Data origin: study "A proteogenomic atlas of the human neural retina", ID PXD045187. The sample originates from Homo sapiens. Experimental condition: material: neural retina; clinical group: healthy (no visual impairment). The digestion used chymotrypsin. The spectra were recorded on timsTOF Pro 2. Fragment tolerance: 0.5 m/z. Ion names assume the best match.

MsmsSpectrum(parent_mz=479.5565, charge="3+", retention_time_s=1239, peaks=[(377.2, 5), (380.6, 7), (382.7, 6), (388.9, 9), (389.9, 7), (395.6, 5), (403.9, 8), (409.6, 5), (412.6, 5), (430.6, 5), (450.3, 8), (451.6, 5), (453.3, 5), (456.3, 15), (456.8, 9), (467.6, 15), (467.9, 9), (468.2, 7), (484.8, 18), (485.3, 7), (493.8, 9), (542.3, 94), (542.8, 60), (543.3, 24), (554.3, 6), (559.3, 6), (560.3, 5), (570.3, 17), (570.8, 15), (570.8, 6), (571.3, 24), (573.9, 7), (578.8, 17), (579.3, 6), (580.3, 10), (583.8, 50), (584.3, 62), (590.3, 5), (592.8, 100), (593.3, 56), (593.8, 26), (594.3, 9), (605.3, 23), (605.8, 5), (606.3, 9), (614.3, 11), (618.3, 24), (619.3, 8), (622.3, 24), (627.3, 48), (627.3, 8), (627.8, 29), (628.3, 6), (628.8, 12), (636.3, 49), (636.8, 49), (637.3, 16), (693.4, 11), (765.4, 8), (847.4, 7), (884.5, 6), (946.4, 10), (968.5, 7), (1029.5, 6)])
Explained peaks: b8++ 382.7 | b4 450.3 | b9++ 456.3 | b10++ 484.8 | b11++ 542.3 | b12-H2O++ 583.8 | b12++ 592.8 | b13-H2O++ 627.3 | b13++ 636.3 | b7 693.4 | b10 968.5
Assignment: HVGRAGDAFGDTSF
Match confidence: secure, 99%
Modifications: none
Chemical formula: C62H89N19O21
Calculated mass: 1435.6480 Da
Bonds covered: 8 of 13
Source protein: Cdc42 effector protein 4 (CDC42EP4, Q9H3Q1)
Location: 39-52
Protein's organism: Homo sapiens
Cleavage: one end was not made by the enzyme